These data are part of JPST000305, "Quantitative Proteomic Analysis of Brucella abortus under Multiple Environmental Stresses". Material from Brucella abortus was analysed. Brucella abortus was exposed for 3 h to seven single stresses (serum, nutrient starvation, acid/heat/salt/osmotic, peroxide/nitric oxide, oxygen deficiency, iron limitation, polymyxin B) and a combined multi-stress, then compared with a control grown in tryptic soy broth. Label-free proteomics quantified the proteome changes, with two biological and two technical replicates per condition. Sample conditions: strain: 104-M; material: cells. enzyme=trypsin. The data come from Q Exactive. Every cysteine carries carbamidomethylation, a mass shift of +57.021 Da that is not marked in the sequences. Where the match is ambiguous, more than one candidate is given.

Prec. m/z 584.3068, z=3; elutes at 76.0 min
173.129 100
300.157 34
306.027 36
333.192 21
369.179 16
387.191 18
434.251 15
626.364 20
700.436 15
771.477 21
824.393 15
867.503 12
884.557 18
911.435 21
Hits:
1) SIDALVQLSNEFTWK, probability 0.90
Mods: none
Monoisotopic mass: 1749.8938 Da
Error: +2.7 ppm
Share of listed intensity explained: 62%
Backbone bonds with an ion: 4 of 14
Protein match: PepSY domain-containing protein (BruAb1_1622, Q57BP2)
Precursor neutral mass: 1749.899 Da
Fragment annotation: 173.13 (a2) | 300.16 (internal-IDA) | 333.19 (y2) | 369.18 (b4-18) | 387.19 (b4) | 824.39 (y6) | 911.44 (y7)